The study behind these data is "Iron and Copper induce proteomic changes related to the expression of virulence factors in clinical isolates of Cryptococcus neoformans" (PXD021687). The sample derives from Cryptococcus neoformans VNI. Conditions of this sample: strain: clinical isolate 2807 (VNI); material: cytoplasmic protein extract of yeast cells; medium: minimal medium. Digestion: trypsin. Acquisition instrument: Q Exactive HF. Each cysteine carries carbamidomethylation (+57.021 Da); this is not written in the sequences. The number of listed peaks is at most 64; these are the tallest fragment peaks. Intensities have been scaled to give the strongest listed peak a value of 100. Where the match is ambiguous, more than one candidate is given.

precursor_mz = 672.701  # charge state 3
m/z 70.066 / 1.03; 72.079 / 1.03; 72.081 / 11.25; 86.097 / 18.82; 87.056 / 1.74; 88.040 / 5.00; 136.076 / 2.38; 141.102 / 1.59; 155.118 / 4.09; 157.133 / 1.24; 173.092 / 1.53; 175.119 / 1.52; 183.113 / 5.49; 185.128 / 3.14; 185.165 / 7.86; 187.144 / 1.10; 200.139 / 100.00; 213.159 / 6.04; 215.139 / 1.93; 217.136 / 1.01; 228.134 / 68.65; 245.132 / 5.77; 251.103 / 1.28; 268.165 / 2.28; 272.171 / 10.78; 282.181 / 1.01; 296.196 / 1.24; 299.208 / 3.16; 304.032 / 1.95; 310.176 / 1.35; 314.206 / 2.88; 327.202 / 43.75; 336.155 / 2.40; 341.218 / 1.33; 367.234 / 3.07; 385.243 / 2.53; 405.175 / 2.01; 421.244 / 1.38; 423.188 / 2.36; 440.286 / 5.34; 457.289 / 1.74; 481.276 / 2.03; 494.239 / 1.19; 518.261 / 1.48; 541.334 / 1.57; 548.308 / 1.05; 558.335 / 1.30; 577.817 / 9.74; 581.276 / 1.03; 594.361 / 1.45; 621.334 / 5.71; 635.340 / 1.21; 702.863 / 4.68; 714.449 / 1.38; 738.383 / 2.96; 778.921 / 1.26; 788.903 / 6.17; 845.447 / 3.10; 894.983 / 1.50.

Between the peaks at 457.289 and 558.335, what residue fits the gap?
For a gap of 101.046, the match is threonine (T), with residue mass 101.048.

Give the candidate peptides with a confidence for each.
NIVITAYSPLGNNTTGKPR (almost certain)

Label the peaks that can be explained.
* 200.139 = a2
* 228.134 = b2
* 327.202 = b3
* 86.097 = imm L/I
* 72.081 = imm V
* 272.171 = y2
* 577.817 = y11²⁺
* 185.165 = internal IV-CO
* 788.903 = y15²⁺
* 213.159 = internal IV
* 621.334 = y12²⁺
* 440.286 = b4
* 702.863 = y13²⁺
* 299.208 = a3
* 845.447 = y16²⁺
* 738.383 = y14²⁺
* 314.206 = internal VIT
* 385.243 = internal VITA
* 336.155 = internal TAY
* 136.076 = imm Y
* 423.188 = internal TAYS
* 268.165 = internal PLG
* 215.139 = internal IT
* 87.056 = a1
* 457.289 = y4
* 541.334 = b5
* 173.092 = internal TA
* 175.119 = y1
* 894.983 = y17²⁺
* 594.361 = b6-H2O
* 310.176 = b3-NH3
* 558.335 = y5
* 251.103 = internal YS
* 296.196 = internal VIT-H2O
* 187.144 = internal IT-CO
* 70.066 = imm P

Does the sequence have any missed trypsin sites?
It has none.

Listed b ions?
b2, b3, b4 and b5.

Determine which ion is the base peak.
The ion a2 gives the peak at m/z 200.139; it corresponds to the first 2 residues (NI), charge 1+, minus CO.

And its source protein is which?
Oxidoreductase (CNAG_03983, J9VH48), residues 203 to 221.